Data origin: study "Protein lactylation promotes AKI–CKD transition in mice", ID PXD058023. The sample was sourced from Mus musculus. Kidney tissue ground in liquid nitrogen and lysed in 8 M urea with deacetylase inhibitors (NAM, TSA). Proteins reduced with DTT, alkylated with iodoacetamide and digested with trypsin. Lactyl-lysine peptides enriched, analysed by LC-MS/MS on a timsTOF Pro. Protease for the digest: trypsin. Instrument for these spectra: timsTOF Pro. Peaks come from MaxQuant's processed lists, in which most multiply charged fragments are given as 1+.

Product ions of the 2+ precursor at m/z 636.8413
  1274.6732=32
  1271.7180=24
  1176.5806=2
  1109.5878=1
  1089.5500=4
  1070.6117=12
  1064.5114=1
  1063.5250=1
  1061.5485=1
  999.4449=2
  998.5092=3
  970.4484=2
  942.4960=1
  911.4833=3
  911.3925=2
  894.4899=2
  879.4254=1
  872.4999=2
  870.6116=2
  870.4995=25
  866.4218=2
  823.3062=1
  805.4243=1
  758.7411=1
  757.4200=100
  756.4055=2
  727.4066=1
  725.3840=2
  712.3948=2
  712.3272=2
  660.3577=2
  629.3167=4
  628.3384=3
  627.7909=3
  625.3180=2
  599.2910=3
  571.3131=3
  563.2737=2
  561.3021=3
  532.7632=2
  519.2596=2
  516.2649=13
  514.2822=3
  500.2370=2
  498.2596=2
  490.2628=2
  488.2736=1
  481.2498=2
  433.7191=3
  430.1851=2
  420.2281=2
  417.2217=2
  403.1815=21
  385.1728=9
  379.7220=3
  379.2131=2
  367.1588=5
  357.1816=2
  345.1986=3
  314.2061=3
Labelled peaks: 757.4200 -> y7 | 870.4995 -> y8 | 403.1815 -> b3 | 516.2649 -> b4 | 1070.6117 -> y9 | 385.1728 -> b3-H2O | 561.3021 -> y5 | 628.3384 -> prec-NH3++ | 998.5092 -> b9 | 911.4833 -> b8 | 314.2061 -> int. K(+72.02)L | 379.2131 -> y7++ | 490.2628 -> y4 | 498.2596 -> b4-H2O | 712.3948 -> b6 | 660.3577 -> y6 | 488.2736 -> a4
Candidate: DSK(+72.02)LPVAQSQK
Confidence: fairly high, 90%
Error: -3.2 ppm
Matched intensity: 59%
Backbone bonds with an ion: 8 of 10
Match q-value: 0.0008
Observed mass: 1271.668 Da
Order not shown by the fragments: D1-S2, Q10-K11